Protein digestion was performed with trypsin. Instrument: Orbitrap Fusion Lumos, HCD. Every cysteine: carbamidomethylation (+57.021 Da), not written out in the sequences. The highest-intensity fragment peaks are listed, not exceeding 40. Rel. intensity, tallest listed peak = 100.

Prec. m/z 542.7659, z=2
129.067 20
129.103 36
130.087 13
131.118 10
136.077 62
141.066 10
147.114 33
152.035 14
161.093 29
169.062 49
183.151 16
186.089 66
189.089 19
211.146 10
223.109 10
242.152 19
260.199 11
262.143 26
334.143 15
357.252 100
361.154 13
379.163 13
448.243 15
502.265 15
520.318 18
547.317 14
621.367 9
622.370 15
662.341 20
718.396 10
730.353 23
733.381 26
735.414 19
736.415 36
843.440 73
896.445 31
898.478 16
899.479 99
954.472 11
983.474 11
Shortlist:
1) TSYADVSVKD	99%
Chemical formula: C46H73N11O19 | Theoretical neutral mass: 1083.5084 Da | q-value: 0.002 | Neutral mass: 1083.517 Da | Order taken from the database: S7-V8, K9-D10
Fragment ions: [(136.08, "Imm-Y"), (161.09, "a2+"), (189.09, "b2+"), (262.14, "y2+"), (334.14, "b3-H2O+"), (448.24, "y4+"), (547.32, "y5+"), (662.34, "y6+"), (733.38, "y7+"), (896.45, "y8+"), (983.47, "y9+")]